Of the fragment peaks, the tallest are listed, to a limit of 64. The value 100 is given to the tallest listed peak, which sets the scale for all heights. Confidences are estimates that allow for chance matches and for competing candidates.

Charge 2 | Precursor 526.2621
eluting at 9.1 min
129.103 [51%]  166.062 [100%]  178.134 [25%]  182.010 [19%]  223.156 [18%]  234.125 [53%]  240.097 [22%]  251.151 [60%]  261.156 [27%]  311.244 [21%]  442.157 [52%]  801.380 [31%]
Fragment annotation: 261.16 (y(2)); 801.38 (y(7)); 251.15 (b(2)); 129.10 (y(1)-H2O); 223.16 (a(2)); 442.16 (int PNDD)
Best match: IHPNDDVNK (probable)
Modified residues: none
Molecular formula: C44H70N14O16
Theoretical neutral mass: 1050.5094 Da
Matched intensity: 50%
Cleavages seen: 2 of 8
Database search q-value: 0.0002
Observed mass: 1050.510 Da

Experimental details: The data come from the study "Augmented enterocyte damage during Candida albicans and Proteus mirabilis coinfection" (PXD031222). Species listed for the study: Candida albicans and Proteus mirabilis HI4320. Sample conditions: strain: HI4320; medium: KBM cell culture medium; treatment: none (unconditioned medium); time: 5 h. For digestion, trypsin was used. Data acquired on Q Exactive HF.